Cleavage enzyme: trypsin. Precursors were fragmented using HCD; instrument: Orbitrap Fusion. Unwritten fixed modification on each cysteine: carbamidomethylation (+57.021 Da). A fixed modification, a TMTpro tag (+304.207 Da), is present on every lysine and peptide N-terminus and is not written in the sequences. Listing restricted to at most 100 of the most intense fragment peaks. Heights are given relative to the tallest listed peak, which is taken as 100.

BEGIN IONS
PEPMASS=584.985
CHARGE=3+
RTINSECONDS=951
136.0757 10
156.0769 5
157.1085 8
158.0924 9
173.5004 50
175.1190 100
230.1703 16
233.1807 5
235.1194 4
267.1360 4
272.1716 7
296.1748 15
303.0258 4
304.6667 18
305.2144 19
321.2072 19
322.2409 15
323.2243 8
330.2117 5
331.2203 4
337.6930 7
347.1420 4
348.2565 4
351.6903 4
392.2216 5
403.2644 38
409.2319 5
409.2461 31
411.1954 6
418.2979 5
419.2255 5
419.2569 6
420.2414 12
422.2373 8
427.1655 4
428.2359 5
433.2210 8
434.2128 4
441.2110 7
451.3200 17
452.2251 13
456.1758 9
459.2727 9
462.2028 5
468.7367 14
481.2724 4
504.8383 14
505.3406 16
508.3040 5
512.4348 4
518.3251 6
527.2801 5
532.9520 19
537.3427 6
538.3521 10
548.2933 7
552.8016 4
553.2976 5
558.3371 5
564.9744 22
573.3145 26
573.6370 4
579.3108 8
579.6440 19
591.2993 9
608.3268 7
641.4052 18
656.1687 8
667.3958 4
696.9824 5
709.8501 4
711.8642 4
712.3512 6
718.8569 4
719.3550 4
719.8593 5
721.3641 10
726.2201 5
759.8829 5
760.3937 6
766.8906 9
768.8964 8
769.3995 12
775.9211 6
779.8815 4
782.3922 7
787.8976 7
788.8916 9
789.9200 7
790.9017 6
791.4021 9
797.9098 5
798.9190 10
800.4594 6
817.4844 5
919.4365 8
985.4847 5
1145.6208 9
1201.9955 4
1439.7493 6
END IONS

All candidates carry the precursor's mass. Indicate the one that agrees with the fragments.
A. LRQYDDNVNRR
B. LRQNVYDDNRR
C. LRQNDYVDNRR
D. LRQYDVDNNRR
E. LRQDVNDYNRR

It's E: LRQDVNDYNRR.

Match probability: 95%
Fragment assignments: y1 at 175.1190; b4^2+ at 409.2461; b7^2+ at 573.3145; cleaved tag at 305.2144; y4^2+ at 304.6667; y7^2+ at 468.7367; Y immonium at 136.0757; b7 at 1145.6208; y4-17 at 591.2993; y1-17 at 158.0924; y7-17 at 919.4365; parent-17^3+ at 579.3108; y1-18 at 157.1085; y4 at 608.3268; b10^2+ at 789.9200; b4-17 at 800.4594; b4 at 817.4844; b1 at 418.2979; y3-17 at 428.2359; int YNR at 434.2128; y2 at 331.2203; b9^2+ at 711.8642